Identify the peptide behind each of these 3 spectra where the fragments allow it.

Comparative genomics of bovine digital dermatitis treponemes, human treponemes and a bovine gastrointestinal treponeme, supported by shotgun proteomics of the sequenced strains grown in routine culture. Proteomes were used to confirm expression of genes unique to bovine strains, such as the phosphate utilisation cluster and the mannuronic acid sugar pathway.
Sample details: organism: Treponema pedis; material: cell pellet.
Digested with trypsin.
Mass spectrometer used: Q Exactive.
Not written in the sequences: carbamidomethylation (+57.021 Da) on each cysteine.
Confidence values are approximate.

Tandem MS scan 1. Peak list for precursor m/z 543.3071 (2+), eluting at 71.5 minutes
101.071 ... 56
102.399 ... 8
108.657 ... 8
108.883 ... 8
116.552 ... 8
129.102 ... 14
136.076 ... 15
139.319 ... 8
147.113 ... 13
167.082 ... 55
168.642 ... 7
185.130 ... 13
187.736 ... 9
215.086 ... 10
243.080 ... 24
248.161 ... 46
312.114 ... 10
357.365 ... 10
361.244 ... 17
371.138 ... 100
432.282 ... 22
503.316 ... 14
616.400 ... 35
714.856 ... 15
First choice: [Gln->pyro-Glu]-QMQVLAALTK, very high
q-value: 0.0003
Peak annotations: 101.07 Q immonium; 129.10 y1-H2O; 147.11 y1; 185.13 internal LA; 215.09 a2; 243.08 b2; 248.16 y2; 361.24 y3; 371.14 b3; 432.28 y4; 503.32 y5; 616.40 y6

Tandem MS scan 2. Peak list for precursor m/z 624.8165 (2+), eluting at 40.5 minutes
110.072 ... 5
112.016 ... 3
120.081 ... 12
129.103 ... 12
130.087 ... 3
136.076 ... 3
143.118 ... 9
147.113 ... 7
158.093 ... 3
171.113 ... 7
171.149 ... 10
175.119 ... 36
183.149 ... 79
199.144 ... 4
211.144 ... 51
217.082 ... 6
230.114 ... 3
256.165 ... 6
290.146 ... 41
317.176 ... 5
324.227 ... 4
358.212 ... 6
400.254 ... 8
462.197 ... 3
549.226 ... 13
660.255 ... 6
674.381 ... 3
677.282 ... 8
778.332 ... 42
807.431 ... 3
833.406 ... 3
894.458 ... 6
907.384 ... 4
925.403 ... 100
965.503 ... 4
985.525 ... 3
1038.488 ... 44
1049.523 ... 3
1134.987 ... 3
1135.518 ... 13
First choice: IPIFTQSGDDR, very high
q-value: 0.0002
Peak annotations: 120.08 F immonium; 158.09 y1-NH3; 175.12 y1; 183.15 a2; 211.14 b2; 230.11 internal TQ; 290.15 y2; 324.23 b3; 358.21 internal PIF; 462.20 y4; 549.23 y5; 660.26 y6-NH3; 677.28 y6; 778.33 y7; 907.38 y8-H2O; 925.40 y8; 1038.49 y9

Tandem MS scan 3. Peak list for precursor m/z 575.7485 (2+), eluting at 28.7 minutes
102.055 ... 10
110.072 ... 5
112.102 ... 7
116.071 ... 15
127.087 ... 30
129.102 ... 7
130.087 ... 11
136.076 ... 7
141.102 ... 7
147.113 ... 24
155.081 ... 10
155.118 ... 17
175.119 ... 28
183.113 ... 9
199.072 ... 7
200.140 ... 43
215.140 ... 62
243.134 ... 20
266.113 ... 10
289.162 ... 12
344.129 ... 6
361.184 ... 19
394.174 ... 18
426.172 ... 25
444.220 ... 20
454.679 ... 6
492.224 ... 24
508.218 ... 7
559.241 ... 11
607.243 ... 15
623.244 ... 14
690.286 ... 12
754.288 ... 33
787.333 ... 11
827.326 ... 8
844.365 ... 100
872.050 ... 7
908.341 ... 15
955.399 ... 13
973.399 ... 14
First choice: IEGPMDM[Oxidation]GER, low; IEGPM[Oxidation]DMGER, low
Peak annotations (first sequence): 102.06 E immonium; 175.12 y1; 215.14 a2; 243.13 b2; 344.13 internal PMD; 361.18 y3; 394.17 y7-CH4SO²⁺; 426.17 y7²⁺; 444.22 y4-CH4SO; 454.68 y8²⁺; 508.22 y4; 623.24 y5; 690.29 y6-CH4SO; 754.29 y6; 844.37 y8-CH4SO; 973.40 y9-CH4SO